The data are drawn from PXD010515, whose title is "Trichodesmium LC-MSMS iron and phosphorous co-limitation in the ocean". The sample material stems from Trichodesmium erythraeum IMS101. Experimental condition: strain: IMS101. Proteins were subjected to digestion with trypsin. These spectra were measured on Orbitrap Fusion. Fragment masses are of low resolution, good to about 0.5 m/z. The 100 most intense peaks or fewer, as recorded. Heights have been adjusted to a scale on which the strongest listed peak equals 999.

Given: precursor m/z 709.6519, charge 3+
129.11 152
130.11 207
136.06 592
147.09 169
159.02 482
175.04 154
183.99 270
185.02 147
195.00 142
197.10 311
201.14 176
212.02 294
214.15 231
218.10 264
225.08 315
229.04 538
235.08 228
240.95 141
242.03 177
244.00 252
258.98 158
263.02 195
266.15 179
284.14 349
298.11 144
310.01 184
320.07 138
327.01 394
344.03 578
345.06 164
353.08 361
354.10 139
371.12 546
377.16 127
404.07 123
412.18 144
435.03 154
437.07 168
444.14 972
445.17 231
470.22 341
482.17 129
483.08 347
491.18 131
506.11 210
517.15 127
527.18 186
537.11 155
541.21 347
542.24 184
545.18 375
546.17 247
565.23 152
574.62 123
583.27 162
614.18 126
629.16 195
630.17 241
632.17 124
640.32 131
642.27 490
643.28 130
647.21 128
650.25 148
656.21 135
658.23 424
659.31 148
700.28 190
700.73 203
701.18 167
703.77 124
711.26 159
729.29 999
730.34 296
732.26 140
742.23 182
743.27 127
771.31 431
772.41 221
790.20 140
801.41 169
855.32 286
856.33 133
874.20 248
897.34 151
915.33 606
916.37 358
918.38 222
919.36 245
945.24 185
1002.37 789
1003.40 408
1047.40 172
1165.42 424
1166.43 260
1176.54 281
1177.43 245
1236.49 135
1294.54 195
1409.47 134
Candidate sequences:
* NNDLDFDGAYSWSTAVSHK | very high
Elemental formula: C93H131N25O33; Mass error: -0.1 ppm; Intensity explained: 42%; Organism: Trichodesmium erythraeum; Observed mass: 2125.934 Da
Fragment annotation: 147.09 -> y_1 | 284.14 -> y_2 | 371.12 -> y_3 | 470.22 -> y_4 | 541.21 -> y_5 | 642.27 -> y_6 | 729.29 -> y_7 | 915.33 -> y_8 | 1002.37 -> y_9 | 1165.42 -> y_10 | 583.27 -> y_10++ | 1236.49 -> y_11 | 647.21 -> y_12++ | 229.04 -> b_2 | 344.03 -> b_3 | 353.08 -> y_3-H2O | 897.34 -> y_8-H2O | 212.02 -> b_2-NH3 | 327.01 -> b_3-NH3 | 874.20 -> b_8-NH3 | 703.77 -> parent-H2O+++ | 136.06 -> imm(Y) | 159.02 -> imm(W) | 643.28 -> y_6 isotope | 730.34 -> y_7 isotope | 916.37 -> y_8 isotope | 1003.40 -> y_9 isotope | 1166.43 -> y_10 isotope